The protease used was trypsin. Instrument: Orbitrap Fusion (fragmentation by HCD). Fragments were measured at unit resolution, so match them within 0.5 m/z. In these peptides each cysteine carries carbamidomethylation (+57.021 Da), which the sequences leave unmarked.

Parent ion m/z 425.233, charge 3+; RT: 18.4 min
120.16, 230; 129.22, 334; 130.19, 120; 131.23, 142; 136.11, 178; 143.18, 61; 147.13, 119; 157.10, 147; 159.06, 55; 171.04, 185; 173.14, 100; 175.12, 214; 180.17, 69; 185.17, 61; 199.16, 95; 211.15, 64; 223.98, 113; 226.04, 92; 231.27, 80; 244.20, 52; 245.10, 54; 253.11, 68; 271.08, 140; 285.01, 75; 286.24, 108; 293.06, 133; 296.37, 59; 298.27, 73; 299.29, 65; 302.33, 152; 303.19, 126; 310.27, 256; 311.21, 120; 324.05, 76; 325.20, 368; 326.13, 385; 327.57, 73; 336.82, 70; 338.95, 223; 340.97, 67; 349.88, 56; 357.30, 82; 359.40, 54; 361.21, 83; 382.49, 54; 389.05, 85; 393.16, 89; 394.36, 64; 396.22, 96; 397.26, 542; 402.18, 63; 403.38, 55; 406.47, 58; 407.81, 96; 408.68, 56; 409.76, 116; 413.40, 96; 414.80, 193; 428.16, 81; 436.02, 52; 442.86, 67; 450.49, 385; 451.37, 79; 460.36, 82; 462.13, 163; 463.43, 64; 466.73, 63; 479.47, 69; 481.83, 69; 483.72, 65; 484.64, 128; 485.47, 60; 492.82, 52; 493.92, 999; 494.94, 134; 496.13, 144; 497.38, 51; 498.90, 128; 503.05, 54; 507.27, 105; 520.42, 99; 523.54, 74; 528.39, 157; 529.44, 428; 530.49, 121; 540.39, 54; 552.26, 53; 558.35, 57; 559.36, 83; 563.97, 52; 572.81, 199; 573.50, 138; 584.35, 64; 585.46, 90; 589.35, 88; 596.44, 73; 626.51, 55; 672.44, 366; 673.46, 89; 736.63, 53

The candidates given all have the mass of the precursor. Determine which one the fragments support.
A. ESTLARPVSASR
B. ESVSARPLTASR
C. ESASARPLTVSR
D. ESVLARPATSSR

Candidate C: ESASARPLTVSR. Counting the matched b and y ions gives 6 for A, 8 for B, 15 for C and 9 for D.

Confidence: almost certain
Ions assigned: 157.10: y1-H2O+; 175.12: y1+; 199.16: b2-H2O+; 361.21: y3+; 414.80: y7++; 428.16: b5-H2O+; 450.49: y8++; 462.13: y4+; 493.92: y9++; 529.44: y10++; 572.81: y11++; 672.44: y6+; 673.46: y6+ isotope